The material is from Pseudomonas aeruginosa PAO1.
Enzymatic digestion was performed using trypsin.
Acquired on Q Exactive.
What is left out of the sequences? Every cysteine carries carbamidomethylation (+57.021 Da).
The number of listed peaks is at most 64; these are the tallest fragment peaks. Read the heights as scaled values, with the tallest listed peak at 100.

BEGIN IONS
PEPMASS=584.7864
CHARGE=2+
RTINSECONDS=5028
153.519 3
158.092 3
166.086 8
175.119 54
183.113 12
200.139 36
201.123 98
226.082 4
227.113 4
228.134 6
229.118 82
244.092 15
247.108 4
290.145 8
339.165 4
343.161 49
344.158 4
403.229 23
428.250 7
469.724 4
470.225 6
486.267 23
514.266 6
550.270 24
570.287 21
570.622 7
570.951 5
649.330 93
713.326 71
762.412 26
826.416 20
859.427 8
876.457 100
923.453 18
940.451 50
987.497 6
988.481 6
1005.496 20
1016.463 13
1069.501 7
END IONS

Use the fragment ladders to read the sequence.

From precursor m/z 584.7864 and charge 2+, the neutral mass comes to 1167.558 Da.

y ladder from the C-terminus, baseline water + proton = 19.018:
y1 175.119: +156.101 = R
y2 290.145: +115.026 = D
y3 403.229: +113.084 = L/I
y4 550.270: +147.041 = M(+15.99)
y5 713.326: +163.056 = Y
y6 826.416: +113.090 = L/I
y7 940.451: +114.035 = N
y8 1069.501: +129.050 = E
Gap between the last y ion and the whole peptide (MH+): 99.06 = V

In the b series, reading runs from the N-terminus and begins at a proton (1.007):
b2 229.118: +228.111 = a gap (could be D + L/I, or E + V, or M + P, in either order)
b3 343.161: +114.043 = N

The peptide that matches is VENIYM[+15.9949]IDR, with a calculated mass of 1167.559 Da. Note that the steps do not separate L from I.

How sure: secure, 99%
What each peak is:
| m/z | ion |
|---|---|
| 876.457 | y(7)-CH4SO |
| 201.123 | a(2) |
| 649.330 | y(5)-CH4SO |
| 229.118 | b(2) |
| 713.326 | y(5) |
| 175.119 | y(1) |
| 940.451 | y(7) |
| 343.161 | b(3) |
| 200.139 | int(NI-CO) |
| 762.412 | y(6)-CH4SO |
| 550.270 | y(4) |
| 486.267 | y(4)-CH4SO |
| 403.229 | y(3) |
| 826.416 | y(6) |
| 1005.496 | y(8)-CH4SO |
| 244.092 | int(EN) |
| 290.145 | y(2) |
| 1069.501 | y(8) |
| 228.134 | int(NI) |
| 226.082 | int(EN-H2O) |
| 158.092 | y(1)-NH3 |